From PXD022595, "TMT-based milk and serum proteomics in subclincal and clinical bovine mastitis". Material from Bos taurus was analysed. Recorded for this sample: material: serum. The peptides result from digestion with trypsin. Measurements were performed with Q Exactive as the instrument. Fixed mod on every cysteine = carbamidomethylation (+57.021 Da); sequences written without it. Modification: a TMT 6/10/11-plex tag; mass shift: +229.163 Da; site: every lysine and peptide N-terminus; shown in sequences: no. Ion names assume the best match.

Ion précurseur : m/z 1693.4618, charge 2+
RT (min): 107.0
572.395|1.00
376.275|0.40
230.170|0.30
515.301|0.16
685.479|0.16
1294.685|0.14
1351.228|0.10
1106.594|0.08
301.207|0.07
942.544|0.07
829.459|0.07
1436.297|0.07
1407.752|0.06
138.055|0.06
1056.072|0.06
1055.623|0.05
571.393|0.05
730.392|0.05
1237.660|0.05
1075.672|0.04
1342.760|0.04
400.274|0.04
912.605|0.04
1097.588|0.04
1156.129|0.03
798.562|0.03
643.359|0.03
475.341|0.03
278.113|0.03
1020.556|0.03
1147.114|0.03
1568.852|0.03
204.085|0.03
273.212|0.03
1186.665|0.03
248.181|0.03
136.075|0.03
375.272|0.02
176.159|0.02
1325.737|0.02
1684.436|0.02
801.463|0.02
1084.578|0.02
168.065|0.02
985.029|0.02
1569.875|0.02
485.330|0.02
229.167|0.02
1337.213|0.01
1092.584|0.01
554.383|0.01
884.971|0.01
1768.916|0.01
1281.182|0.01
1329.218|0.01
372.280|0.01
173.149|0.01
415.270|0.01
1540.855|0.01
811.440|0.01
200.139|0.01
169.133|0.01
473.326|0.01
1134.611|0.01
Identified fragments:
ion	m/z
Y immonium	136.08
cleaved tag	230.17
a1+	273.21
YN internal	278.11
b1+	301.21
a2+	372.28
y1+	376.28
b2+	400.27
y2+	475.34
b3+	515.30
y3-H2O+	554.38
y3+	572.40
b4+	643.36
y4+	685.48
b5+	730.39
y5+	798.56
a6+	801.46
b6-H2O+	811.44
b6+	829.46
b14++	884.97
y6+	912.61
b7+	942.54
b16++	985.03
b17++	1020.56
b8+	1055.62
b18++	1056.07
y7+	1075.67
b19-H2O++	1097.59
b19++	1106.59
b20-H2O++	1147.11
b20++	1156.13
b9+	1186.67
b21++	1237.66
b22++	1294.69
b10-NH3+	1325.74
b10+	1342.76
b23++	1351.23
b24++	1407.75
y24++	1436.30
b12+	1568.85
prec-H2O++	1684.44
Call: AVDQSVLLMRPEAELSAATVYNLLPVK (prob. 0.99)
Modifications: only the fixed ones; Monoisotopic mass: 3384.9096 Da; Precursor error: -0.2 ppm; Backbone bonds with an ion: 23 of 26; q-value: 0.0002; Taxon: Bos taurus; Precursor neutral mass: 3384.909 Da; Stretches of unproven order: P11-E12, A13-E14, L15-S16